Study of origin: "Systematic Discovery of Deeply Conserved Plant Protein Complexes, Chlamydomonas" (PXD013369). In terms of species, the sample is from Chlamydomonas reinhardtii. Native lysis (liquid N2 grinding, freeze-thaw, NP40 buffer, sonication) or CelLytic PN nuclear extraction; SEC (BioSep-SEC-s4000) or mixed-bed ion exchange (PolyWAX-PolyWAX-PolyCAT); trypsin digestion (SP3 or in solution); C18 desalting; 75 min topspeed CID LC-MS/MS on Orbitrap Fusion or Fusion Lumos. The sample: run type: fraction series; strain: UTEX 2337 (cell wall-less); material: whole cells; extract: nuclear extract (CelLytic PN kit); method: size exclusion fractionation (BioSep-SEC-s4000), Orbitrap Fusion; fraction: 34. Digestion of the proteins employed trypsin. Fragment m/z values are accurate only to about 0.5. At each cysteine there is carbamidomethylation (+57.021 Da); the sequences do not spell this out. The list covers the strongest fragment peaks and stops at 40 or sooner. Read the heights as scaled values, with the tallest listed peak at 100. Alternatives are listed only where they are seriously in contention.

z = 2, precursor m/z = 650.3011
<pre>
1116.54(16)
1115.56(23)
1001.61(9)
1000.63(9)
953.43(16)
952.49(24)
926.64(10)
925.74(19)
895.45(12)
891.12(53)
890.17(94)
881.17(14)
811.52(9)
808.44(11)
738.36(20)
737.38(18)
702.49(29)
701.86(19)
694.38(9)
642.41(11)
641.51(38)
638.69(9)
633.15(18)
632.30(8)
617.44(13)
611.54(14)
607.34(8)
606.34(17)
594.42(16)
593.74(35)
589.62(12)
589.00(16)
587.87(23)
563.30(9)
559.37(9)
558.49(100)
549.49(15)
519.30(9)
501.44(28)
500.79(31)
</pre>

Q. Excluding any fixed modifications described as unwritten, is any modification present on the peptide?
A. The answer is no.

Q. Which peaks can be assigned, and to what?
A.
y_4: 519.30
y_10(2+): 558.49
b_6: 563.30
y_5: 606.34
y_5 13C: 607.34
precursor-18(2+): 641.51
b_7: 694.38
y_6: 737.38
y_7: 808.44
y_8: 895.45
y_9: 952.49
y_9 13C: 953.43
y_10: 1115.56
y_10 13C: 1116.54

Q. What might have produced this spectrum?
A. ALYGSAMSWADK
Confidence: high
Could also be: none found